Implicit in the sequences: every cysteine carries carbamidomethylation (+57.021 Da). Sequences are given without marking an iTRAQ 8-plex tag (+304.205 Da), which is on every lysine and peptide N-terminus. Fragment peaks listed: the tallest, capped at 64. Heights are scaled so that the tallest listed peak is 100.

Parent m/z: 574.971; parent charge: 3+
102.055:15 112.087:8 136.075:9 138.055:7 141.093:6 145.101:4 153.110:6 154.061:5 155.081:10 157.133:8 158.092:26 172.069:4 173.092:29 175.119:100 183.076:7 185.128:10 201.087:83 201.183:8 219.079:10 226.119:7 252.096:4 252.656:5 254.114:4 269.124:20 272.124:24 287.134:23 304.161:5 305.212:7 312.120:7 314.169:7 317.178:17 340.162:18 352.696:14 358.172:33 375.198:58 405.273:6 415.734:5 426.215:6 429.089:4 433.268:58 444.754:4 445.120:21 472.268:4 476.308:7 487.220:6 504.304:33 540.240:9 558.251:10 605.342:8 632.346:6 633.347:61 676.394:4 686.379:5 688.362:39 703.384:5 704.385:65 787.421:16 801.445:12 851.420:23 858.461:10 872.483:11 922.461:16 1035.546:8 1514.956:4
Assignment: QAEAM[Oxidation]ALLAEAER
Confidence: very strong
PTMs: oxidation on M5
Chemical formula: C65[13C]7H123N20[15N]O25S
Share of listed intensity explained: 79%
Bonds covered: 10 of 12
Source protein: Alpha-soluble NSF attachment protein (Napa, P54921)
Order taken from the database: L8-E10
Fragment ions:
175.119 y1
201.087 internal-AE
704.385 b4
633.347 b3
433.268 b1
375.198 y3
688.362 y6
504.304 b2
358.172 y3-NH3
173.092 internal-AE-CO
158.092 y1-NH3
272.124 internal-AEA
287.134 y2-NH3
851.420 b5
787.421 b5-CH4SO
922.461 b6
102.055 imm E
801.445 y7
872.483 y8
185.128 internal-AL
858.461 b6-CH4SO
558.251 y5-NH3
219.079 internal-AM[Oxidation]
112.087 imm R-NH3
1035.546 b7
157.133 internal-AL-CO
314.169 internal-LAE
183.076 internal-AE-H2O
305.212 tag ion
476.308 a2
487.220 y4-NH3
405.273 a1
686.379 b4-H2O
304.161 y2
254.114 internal-AEA-H2O
676.394 a4

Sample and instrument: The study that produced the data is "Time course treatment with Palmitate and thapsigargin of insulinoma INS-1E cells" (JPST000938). The sample derives from Rattus rattus. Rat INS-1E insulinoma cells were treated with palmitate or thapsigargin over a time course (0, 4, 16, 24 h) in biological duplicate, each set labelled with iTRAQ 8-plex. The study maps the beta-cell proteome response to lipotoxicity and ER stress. Sample details: material: INS-1E insulinoma cells; strain: INS-1E. The digestion used trypsin. Tandem mass spectra were obtained on LTQ Orbitrap Velos by means of HCD fragmentation.